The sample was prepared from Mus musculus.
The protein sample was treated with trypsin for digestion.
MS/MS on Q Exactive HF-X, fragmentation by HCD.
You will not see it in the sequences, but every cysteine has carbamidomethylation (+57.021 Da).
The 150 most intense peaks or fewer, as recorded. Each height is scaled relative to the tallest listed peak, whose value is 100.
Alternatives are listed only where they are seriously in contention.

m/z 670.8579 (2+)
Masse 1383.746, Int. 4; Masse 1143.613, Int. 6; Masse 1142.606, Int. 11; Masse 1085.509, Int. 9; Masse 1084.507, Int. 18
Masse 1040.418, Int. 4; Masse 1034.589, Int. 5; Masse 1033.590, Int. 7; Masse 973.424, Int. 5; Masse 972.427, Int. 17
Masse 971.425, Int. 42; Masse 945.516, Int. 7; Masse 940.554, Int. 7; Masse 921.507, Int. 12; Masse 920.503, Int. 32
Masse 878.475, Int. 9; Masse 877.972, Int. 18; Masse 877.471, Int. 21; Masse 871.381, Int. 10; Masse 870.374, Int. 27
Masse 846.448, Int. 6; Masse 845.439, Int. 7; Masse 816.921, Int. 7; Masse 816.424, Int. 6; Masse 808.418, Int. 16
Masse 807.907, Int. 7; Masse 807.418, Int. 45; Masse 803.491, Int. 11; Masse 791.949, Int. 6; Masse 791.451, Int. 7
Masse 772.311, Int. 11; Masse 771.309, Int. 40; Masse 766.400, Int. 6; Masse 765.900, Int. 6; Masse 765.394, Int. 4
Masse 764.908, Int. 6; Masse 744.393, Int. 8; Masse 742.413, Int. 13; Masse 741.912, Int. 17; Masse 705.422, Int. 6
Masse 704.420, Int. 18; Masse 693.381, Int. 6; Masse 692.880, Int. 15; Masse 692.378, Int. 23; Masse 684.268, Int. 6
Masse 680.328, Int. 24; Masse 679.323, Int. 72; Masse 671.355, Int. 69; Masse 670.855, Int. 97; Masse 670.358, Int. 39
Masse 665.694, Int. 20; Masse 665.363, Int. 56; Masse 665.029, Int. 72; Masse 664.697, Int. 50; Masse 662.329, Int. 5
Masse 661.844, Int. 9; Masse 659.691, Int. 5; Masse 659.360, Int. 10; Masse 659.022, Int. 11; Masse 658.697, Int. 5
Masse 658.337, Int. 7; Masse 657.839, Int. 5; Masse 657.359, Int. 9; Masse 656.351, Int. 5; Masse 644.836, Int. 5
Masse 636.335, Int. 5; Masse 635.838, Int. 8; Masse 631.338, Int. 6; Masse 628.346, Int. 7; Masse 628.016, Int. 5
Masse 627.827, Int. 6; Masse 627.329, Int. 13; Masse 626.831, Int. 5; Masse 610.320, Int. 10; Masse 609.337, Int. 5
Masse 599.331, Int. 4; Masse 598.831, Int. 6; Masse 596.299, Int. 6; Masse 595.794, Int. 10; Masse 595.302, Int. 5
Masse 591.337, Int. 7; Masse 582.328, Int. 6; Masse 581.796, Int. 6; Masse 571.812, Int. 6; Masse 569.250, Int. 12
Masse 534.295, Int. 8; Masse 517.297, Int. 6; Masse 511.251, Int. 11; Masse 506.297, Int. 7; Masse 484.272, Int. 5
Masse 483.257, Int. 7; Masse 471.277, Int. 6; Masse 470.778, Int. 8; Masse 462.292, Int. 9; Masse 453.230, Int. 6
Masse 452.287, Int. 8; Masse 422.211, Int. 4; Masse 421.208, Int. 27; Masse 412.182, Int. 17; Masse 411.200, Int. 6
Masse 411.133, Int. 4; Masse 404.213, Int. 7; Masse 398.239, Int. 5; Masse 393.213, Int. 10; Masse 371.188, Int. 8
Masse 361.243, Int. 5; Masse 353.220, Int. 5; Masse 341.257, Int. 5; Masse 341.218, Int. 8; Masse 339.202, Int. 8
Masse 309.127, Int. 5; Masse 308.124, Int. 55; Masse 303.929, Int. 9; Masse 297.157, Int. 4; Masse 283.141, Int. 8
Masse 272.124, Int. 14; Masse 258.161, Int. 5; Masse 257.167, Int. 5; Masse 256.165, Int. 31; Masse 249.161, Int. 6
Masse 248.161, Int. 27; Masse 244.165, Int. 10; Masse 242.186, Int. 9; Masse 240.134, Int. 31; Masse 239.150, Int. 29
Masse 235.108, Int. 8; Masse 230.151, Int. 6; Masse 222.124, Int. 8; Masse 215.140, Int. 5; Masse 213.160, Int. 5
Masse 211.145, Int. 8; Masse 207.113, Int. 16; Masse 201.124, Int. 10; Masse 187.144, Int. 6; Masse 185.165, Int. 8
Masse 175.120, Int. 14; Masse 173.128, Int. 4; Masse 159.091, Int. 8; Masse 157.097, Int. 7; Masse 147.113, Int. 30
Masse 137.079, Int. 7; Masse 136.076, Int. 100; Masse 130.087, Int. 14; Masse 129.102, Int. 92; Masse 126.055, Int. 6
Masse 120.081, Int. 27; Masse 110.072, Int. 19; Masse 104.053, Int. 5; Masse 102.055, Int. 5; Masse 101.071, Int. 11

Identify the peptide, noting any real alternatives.
SGYLLKPEFMR - firm

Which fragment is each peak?
102.06 = imm E; 104.05 = imm M; 120.08 = imm F; 136.08 = imm Y; 137.08 = imm Y isotope; 175.12 = y1; 308.12 = b3; 309.13 = b3 isotope; 393.21 = a4; 404.21 = y6^2+; 421.21 = b4; 422.21 = b4 isotope; 453.23 = y3; 506.30 = a5; 517.30 = y8^2+; 534.30 = b5; 598.83 = y9^2+; 599.33 = y9^2+ isotope; 661.84 = prec-18^2+; 670.86 = prec^2+; 671.36 = prec^2+ isotope; 679.32 = y5; 680.33 = y5 isotope; 807.42 = y6; 808.42 = y6 isotope; 920.50 = y7; 921.51 = y7 isotope; 1033.59 = y8; 1034.59 = y8 isotope
Probable co-eluting peptide: YASDSHTCVDTKHDEMMAIYFTSGTTGPPK, 5+, precursor 670.30. Ions: 147.11 = y1; 235.11 = b2; 244.17 = y2; 341.22 = y3; 398.24 = y4; 657.36 = y7; 744.39 = y8; 845.44 = y9